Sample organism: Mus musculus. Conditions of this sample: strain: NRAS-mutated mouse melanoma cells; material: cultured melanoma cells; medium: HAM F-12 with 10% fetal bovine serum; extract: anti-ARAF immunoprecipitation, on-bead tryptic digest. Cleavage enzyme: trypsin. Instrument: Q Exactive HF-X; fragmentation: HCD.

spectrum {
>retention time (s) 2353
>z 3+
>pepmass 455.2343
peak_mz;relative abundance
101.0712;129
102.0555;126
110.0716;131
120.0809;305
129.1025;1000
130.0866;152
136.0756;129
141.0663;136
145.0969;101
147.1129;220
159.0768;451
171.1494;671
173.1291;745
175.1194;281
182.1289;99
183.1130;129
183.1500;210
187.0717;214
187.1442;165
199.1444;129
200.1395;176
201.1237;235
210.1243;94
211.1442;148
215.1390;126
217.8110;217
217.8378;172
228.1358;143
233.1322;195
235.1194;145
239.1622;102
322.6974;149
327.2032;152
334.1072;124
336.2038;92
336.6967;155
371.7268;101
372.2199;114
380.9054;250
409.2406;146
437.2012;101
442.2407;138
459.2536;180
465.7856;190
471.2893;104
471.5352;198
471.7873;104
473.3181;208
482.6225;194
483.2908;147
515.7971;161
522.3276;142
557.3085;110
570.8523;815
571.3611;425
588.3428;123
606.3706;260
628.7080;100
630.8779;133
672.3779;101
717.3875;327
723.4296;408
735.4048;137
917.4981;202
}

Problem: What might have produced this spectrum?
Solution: DAM(+15.99)ITVEDGIRK
Reliability: 99%

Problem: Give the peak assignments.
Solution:
102.0555  immonium E
129.1025  y1-H2O
130.0866  y1-NH3
147.1129  y1
159.0768  a2
187.0717  b2
200.1395  y3-NH3^2+
334.1072  b3
459.2536  y8^2+
473.3181  y4
515.7971  y9^2+
588.3428  y5
717.3875  y6
917.4981  y8

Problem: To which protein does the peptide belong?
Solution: Epidermal growth factor receptor kinase substrate 8 (Eps8, Q08509), residues 79 to 90.

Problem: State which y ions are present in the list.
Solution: y1, y4, y5, y6, y8 and y9.